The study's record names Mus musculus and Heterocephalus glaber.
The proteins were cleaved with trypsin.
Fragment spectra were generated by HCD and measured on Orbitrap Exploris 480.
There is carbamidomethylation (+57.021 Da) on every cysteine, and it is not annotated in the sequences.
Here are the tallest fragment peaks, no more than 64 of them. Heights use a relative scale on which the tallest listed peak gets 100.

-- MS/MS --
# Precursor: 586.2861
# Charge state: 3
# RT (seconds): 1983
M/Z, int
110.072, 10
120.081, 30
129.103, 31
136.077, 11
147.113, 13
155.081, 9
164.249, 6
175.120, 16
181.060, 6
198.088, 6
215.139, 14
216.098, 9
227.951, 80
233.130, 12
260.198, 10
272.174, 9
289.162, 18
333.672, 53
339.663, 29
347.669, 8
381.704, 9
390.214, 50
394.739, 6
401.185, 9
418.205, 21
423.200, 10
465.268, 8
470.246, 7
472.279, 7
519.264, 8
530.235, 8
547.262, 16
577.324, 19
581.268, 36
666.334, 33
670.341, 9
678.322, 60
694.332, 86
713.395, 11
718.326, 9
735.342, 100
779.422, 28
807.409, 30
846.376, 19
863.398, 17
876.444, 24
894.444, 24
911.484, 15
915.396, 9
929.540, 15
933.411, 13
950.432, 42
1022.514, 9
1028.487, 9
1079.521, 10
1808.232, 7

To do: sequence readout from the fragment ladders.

The uncharged mass of the precursor at m/z 586.2861 (3+) is 1755.836 Da.

From the C-terminus, the y series, with water plus one proton (19.018) as its origin:
y1 175.120: +156.102 = R
y2 289.162: +114.042 = N
y3 418.205: +129.043 = E
y4 581.268: +163.063 = Y
y5 678.322: +97.054 = P
y6 735.342: +57.020 = G
y7 863.398: +128.056 = Q
y8 950.432: +87.034 = S
Spacing between the final y ion and MH+: 806.41 = residues left unassigned

b series read N-terminus first; origin at a proton (1.007):
b 547.262: +546.255 = residues left unassigned
b 694.332: +147.070 = F
b 807.409: +113.077 = L/I
b 894.444: +87.035 = S
b 1022.514: +128.070 = Q
b 1079.521: +57.007 = G

Result: [546.255 Da]FLSQGPYENR, incomplete where a mass is shown. Leu and Ile weigh the same, so both are written L.

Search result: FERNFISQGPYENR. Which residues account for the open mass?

FERN accounts for the 546.255 gap (calc. 546.255).
Peptide mass: 1755.833 Da (calculated).

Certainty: firm, 99%
Annotated peaks: 735.342 = y_6, 694.332 = b_5, 678.322 = y_5, 950.432 = y_8, 581.268 = y_4, 666.334 = a_5, 120.081 = imm(F), 807.409 = b_6, 339.663 = y_5++, 779.422 = a_6, 876.444 = b_7-H2O, 894.444 = b_7, 418.205 = y_3, 846.376 = y_7-NH3, 289.162 = y_2, 863.398 = y_7, 175.120 = y_1, 547.262 = b_4, 933.411 = y_8-NH3, 136.077 = imm(Y), 423.200 = y_7-H2O++, 1079.521 = b_9, 1022.514 = b_8, 718.326 = y_6-NH3, 216.098 = int(SQ), 401.185 = y_3-NH3, 155.081 = int(GP), 347.669 = b_5++, 530.235 = b_4-NH3, 519.264 = a_4, 198.088 = int(SQ-H2O)